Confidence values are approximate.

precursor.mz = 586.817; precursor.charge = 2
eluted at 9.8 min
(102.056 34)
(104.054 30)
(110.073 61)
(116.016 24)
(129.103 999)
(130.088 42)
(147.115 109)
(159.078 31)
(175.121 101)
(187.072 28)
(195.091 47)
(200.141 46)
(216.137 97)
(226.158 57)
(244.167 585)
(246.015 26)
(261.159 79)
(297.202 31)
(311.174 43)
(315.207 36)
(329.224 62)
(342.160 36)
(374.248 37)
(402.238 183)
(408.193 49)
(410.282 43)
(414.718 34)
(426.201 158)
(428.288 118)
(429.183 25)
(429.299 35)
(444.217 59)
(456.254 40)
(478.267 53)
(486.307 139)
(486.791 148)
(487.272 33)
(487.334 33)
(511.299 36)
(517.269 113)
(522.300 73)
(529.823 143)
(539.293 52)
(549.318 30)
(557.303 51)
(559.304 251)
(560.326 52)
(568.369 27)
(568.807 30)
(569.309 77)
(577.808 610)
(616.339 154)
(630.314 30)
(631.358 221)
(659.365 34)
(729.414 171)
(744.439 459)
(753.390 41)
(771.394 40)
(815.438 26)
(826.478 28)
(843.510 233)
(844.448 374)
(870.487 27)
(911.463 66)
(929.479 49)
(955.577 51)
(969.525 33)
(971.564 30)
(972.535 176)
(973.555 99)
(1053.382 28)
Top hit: EAKDLVDSAPK
Confidence: 99%
Other possibilities: -
Modifications: none
Chemical formula: C50H85N13O19
Bond coverage: 10 of 10
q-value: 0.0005
Organism: Acididesulfobacillus acetoxydans
Observed mass: 1171.619 Da
Order not shown by the fragments: none
Fragment matches:
mz,ion
102.056,a1
129.103,y1-H2O
130.088,y1-NH3
147.115,y1
159.078,internal SA
200.141,internal AK
226.158,y2-H2O
244.167,y2
311.174,b3-H2O
315.207,y3
402.238,y4
426.201,b4-H2O
444.217,b4
478.267,y9-NH3^2+
517.269,y5
522.300,y10^2+
539.293,b5-H2O
557.303,b5
577.808,prec-H2O^2+
616.339,y6
729.414,y7
753.390,b7-H2O
771.394,b7
844.448,y8
911.463,b9-H2O
929.479,b9
972.535,y9

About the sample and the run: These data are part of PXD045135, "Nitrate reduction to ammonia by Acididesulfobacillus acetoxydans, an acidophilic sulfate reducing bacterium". Species sampled: Acididesulfobacillus acetoxydans. Sample details: strain: DSM 29876; material: cells; medium: anoxic basal medium with glycerol and yeast extract; time: mid-exponential phase; treatment: sulfate as electron acceptor (20 mM sulfate). Protease: trypsin. The instrument was Orbitrap Exploris 480, and the fragmentation method was HCD.